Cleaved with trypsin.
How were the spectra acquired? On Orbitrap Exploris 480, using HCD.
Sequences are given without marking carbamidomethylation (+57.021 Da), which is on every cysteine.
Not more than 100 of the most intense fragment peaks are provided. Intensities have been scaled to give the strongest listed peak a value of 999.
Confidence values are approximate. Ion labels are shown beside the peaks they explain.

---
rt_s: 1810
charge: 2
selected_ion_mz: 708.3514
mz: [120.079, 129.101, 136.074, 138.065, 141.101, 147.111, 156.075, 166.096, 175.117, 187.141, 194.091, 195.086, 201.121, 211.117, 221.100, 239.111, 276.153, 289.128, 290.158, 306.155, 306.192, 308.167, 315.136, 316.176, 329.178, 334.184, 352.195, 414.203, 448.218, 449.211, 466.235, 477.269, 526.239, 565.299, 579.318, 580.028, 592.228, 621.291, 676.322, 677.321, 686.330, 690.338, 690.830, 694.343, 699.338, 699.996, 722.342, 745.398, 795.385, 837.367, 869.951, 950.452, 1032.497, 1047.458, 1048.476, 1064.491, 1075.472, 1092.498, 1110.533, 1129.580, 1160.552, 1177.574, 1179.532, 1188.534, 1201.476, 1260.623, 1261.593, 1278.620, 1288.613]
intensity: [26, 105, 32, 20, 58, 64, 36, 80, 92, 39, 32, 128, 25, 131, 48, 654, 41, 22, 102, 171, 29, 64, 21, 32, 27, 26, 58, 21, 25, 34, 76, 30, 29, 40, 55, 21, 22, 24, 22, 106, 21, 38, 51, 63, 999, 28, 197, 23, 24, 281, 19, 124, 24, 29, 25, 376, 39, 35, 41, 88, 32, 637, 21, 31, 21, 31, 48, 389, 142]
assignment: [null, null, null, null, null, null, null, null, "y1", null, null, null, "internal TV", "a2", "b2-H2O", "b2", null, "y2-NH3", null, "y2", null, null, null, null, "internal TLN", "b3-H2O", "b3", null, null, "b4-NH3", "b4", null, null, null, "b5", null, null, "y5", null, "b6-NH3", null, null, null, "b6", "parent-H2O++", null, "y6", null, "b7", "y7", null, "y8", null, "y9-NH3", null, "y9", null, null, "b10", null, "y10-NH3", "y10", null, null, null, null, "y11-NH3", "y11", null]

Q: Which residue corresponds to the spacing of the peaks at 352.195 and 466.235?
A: Gap 114.040: asparagine (N), residue mass 114.043.

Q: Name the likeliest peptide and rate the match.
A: HTLNIDTVSEMR, high

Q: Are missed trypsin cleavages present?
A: No missed cleavages.

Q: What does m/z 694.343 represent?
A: The peak at m/z 694.343 is the ion b6, which here means the first 6 residues (HTLNID), charge 1+.

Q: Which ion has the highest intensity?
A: m/z 699.338 corresponds to parent-H2O++, i.e. the whole peptide after loss of water.